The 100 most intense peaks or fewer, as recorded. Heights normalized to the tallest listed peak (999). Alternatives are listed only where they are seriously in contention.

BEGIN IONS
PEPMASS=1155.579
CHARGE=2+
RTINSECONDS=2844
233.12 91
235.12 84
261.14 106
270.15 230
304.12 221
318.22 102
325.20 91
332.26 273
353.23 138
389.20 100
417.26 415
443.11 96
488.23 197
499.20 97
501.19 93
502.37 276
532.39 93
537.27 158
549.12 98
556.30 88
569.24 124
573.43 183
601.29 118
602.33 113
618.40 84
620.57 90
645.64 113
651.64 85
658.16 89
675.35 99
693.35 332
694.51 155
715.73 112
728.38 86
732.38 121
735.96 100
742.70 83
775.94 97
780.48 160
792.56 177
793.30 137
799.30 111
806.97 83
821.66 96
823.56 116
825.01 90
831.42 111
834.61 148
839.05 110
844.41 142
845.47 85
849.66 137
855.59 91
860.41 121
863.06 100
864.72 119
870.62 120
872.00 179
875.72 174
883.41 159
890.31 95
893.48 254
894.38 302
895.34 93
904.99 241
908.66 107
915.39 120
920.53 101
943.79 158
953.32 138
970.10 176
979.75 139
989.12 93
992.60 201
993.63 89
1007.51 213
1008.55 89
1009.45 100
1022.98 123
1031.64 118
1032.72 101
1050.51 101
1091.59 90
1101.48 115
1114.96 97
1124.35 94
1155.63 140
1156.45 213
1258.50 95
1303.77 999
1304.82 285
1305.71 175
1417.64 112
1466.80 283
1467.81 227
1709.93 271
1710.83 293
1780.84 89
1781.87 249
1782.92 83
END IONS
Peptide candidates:
#1 IGVM[Oxidation]IAGGEYPDVVTVGSDTVSK (confidence 0.99)
Modified residues: oxidation on M4
Explained intensity: 39%
Residues whose order the peaks leave open: I1-V3, G7-E9, P11-D12, G17-K23
Annotation: 270.15 = b3; 389.20 = a4; 417.26 = b4; 502.37 = a5; 573.43 = a6; 601.29 = b6; 618.40 = y6-18; 675.35 = y7-18; 693.35 = y7; 694.51 = y7 iso1; 792.56 = y8; 844.41 = b9; 845.47 = b9 iso1; 855.59 = y17^2; 893.48 = y9; 992.60 = y10; 993.63 = y10 iso1; 1007.51 = b10; 1008.55 = b10 iso1; 1091.59 = y11; 1303.77 = y13; 1304.82 = y13 iso1; 1466.80 = y14; 1467.81 = y14 iso1; 1709.93 = y17; 1710.83 = y17 iso1; 1780.84 = y18

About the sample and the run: Conditions of this sample: organism: Ruminiclostridium cellulolyticum + Desulfovibrio vulgaris + Methanospirillum hungatei + Methanosaeta concilii; strain: H10 + Hildenborough + JF-1 + GP6; material: cells (quad-culture cell pellet); medium: modified VM medium with 10 g/L cellulose. Cleaved with trypsin. Run on LTQ Orbitrap Elite, fragmented with HCD. Fragment masses are of low resolution, good to about 0.5 m/z.